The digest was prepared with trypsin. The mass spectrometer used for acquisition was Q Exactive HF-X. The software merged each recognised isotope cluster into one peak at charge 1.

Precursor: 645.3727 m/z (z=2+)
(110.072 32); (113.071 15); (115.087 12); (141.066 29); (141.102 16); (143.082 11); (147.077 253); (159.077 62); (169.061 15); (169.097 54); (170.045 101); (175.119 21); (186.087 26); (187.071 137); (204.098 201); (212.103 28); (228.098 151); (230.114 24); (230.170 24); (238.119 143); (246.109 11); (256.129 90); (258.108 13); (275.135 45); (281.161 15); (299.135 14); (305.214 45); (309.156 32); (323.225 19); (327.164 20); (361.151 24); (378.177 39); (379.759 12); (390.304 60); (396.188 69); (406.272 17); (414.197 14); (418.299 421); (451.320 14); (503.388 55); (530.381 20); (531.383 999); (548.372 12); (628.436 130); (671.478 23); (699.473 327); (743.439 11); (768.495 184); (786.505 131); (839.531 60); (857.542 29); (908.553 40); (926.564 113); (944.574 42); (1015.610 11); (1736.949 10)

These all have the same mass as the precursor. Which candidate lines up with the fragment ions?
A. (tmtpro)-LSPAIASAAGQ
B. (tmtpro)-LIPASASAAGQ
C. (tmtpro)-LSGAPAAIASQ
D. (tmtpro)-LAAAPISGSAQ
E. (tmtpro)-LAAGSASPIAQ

It is B, (tmtpro)-LIPASASAAGQ.

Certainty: confident
Fragment assignments: internal-AA-CO at 115.09, internal-AS-H2O at 141.07, internal-PA-CO at 141.10, internal-AA at 143.08, y1 at 147.08, internal-AS at 159.08, internal-PA at 169.10, y2-H2O at 186.09, y2-NH3 at 187.07, y2 at 204.10, internal-ASA-H2O at 212.10, internal-SAS-H2O at 228.10, internal-ASA at 230.11, internal-PAS-H2O at 238.12, internal-SAS at 246.11, internal-PAS at 256.13, y3-NH3 at 258.11, y3 at 275.14, cleaved tag at 305.21, internal-PASA at 327.16, a1 at 390.30, internal-PASAS at 414.20, b1 at 418.30, a2 at 503.39, b2 at 531.38, b3 at 628.44, a4 at 671.48, b4 at 699.47, b5-H2O at 768.50, b5 at 786.51, b6-H2O at 839.53, b6 at 857.54, b7-H2O at 926.56, b7 at 944.57, b8 at 1015.61